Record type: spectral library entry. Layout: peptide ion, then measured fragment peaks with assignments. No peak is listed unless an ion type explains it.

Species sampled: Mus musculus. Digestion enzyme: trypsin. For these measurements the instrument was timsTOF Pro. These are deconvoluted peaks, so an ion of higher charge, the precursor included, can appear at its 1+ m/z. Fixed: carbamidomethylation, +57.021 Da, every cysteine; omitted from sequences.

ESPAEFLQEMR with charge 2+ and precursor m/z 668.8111
258.106,4 internal QE;277.119,3 internal EF;306.159,3 y2;367.164,5 b4-H2O;417.194,2 y3-H2O;435.203,6 y3;468.224,7 y7-NH3++;563.263,23 y4;595.284,6 y10-H2O++;660.292,5 prec-NH3++;
676.340,88 y5;823.416,64 y6;885.393,2 b8-NH3;952.447,47 y7;1006.471,4 y8-NH3;1023.493,59 y8;1120.543,100 y9
Match probability: 99%

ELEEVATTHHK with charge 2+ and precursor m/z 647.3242
225.122,10 b2-H2O;372.175,38 b3;421.236,21 y3;452.732,35 y8-H2O++;473.222,14 a4;501.215,19 b4;522.269,55 y4;526.257,18 y9++;623.327,58 y5;638.318,23 prec-H2O++;
638.802,28 prec-NH3++;676.354,14 y6-H2O;694.363,100 y6;775.423,13 y7-H2O;793.428,42 y7
Match probability: 99%